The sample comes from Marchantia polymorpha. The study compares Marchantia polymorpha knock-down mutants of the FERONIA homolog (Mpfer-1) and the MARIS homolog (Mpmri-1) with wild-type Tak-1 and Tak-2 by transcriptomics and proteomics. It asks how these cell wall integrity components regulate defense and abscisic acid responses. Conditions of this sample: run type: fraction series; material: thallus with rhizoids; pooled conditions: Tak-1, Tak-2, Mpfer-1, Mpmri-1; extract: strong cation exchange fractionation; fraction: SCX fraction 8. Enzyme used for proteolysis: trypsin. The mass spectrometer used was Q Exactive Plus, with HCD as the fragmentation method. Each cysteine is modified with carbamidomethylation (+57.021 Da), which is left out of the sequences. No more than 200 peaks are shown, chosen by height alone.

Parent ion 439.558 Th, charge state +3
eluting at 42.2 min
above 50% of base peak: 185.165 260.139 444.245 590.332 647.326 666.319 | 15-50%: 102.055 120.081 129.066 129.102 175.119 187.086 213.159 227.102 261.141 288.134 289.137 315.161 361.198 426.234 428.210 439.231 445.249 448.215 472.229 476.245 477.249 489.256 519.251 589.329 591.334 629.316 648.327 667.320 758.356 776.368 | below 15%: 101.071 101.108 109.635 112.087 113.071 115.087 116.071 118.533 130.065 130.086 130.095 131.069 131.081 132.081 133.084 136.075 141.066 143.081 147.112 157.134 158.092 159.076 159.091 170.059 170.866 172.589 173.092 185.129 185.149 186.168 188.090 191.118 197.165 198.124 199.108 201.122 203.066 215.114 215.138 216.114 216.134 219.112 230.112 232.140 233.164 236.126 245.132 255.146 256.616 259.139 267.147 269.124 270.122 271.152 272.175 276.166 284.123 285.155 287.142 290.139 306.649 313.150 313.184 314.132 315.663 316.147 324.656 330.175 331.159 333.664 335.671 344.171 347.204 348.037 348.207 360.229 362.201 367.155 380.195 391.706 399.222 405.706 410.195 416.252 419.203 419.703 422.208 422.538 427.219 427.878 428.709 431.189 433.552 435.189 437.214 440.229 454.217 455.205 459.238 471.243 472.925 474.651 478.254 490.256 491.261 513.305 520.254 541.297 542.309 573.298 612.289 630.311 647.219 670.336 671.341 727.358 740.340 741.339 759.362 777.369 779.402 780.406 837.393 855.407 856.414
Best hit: KSDLPEGTQWR [firm]
Theoretical neutral mass: 1315.6521 Da | Bond coverage: 9 of 10 | Residues whose order the peaks leave open: K1-S2
Peaks accounted for:
m/z 101.071: imm. Q
m/z 101.108: a1
m/z 102.055: imm. E
m/z 112.087: imm. R-NH3
m/z 131.081: internal GT-CO
m/z 141.066: internal GT-H2O
m/z 158.092: y1-NH3
m/z 159.076: internal GT
m/z 159.091: imm. W
m/z 172.589: y2-NH3++
m/z 175.119: y1
m/z 198.124: b2-H2O
m/z 199.108: b2-NH3
m/z 203.066: internal SD
m/z 216.134: b2
m/z 227.102: internal PE
m/z 230.112: internal TQ
m/z 245.132: y3++
m/z 271.152: b5++
m/z 284.123: internal PEG
m/z 287.142: y4-NH3++
m/z 313.150: b3-H2O
m/z 314.132: b3-NH3
m/z 315.161: y5-H2O++
m/z 315.663: y5-H2O++ iso1
m/z 316.147: internal SDL
m/z 331.159: b3
m/z 335.671: b6++
m/z 344.171: y2-NH3
m/z 361.198: y2
m/z 362.201: y2 iso1
m/z 405.706: b8-H2O++
m/z 416.252: a4
m/z 426.234: b4-H2O
m/z 427.219: b4-NH3
m/z 428.210: y7-H2O++
m/z 428.709: y7-H2O++ iso1
m/z 433.552: precursor-H2O+++
m/z 437.214: y7++
m/z 444.245: b4
m/z 445.249: b4 iso1
m/z 471.243: y3-H2O
m/z 472.229: y3-NH3
m/z 489.256: y3
m/z 490.256: y3 iso1
m/z 491.261: y3 iso2
m/z 513.305: a5
m/z 541.297: b5
m/z 629.316: y5-H2O
m/z 647.326: y5
m/z 648.327: y5 iso1
m/z 670.336: b6
m/z 671.341: b6 iso1
m/z 727.358: b7
m/z 758.356: y6-H2O
m/z 759.362: y6-H2O iso1
m/z 776.368: y6
m/z 777.369: y6 iso1
m/z 855.407: y7-H2O
m/z 856.414: y7-H2O iso1